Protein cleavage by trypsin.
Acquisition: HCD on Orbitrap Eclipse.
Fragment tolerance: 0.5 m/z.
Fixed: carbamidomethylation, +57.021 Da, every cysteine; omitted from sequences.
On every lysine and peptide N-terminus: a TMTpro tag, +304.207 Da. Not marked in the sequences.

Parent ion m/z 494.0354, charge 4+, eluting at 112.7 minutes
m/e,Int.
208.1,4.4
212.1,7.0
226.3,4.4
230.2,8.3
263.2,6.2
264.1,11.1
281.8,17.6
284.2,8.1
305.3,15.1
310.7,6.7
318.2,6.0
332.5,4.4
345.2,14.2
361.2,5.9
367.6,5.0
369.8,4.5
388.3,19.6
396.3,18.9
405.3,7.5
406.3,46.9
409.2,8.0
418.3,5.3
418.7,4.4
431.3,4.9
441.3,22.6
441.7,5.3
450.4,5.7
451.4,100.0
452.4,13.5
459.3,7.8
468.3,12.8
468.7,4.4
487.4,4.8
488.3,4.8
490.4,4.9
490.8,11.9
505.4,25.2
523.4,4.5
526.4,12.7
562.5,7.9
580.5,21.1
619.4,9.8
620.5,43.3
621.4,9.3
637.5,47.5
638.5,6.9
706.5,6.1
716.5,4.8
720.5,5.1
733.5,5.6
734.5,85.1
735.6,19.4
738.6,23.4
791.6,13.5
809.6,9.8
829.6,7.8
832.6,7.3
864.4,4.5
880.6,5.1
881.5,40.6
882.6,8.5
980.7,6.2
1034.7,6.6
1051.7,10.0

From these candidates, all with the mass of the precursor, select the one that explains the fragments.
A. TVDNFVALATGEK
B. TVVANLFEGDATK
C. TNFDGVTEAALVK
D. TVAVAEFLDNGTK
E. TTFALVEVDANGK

Answer: A
b and y ions with a match: 15 for A, 7 for B, 7 for C, 6 for D and 4 for E.

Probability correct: 0.99
Annotated peaks: y1++ 226.3; y4++ 369.8; y5++ 405.3; b1+ 406.3; y1+ 451.4; y1+ isotope 452.4; b2-H2O+ 487.4; b6++ 490.8; b2+ 505.4; b7++ 526.4; y2-H2O+ 562.5; y2+ 580.5; y3-H2O+ 619.4; b3+ or y9++ 620.5; y3+ 637.5; y3+ isotope 638.5; a4+ 706.5; b4-H2O+ 716.5; y4-H2O+ 720.5; b4+ 734.5; b4+ isotope 735.6; y4+ 738.6; y5-H2O+ 791.6; y5+ 809.6; b5+ 881.5; b5+ isotope 882.6; b6+ 980.7; b7-NH3+ 1034.7; b7+ 1051.7